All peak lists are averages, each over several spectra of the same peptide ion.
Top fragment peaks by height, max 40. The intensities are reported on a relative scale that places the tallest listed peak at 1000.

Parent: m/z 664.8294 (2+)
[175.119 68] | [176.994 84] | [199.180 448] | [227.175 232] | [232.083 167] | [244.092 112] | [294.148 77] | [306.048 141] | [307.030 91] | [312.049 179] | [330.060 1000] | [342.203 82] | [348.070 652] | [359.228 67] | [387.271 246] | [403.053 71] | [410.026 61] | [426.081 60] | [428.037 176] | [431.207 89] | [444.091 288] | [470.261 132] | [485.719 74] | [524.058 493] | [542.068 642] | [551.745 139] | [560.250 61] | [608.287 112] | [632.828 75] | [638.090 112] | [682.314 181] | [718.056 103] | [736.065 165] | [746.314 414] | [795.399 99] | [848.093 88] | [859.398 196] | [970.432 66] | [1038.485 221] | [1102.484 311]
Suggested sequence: ILDQLGEEHM(+15.99)K [near certain, 99%]
PTMs: oxidation on M10
Formula: C56H93N15O20S
Monoisotopic mass: 1327.6442 Da
Explained intensity: 37%
Explained peaks: a2 at 199.180 | b2 at 227.175 | y2 at 294.148 | b3 at 342.203 | y3 at 431.207 | b4 at 470.261 | y8-NH3 2+ at 485.719 | y9 2+ at 551.745 | y4 at 560.250 | y10 2+ at 608.287 | precursor-CH4SO 2+ at 632.828 | y6-CH4SO at 682.314 | y6 at 746.314 | y7-CH4SO at 795.399 | y7 at 859.398 | y8-NH3 at 970.432 | y9-CH4SO at 1038.485 | y9 at 1102.484

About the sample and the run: The material is from Escherichia coli. Peptide fragmentation: HCD.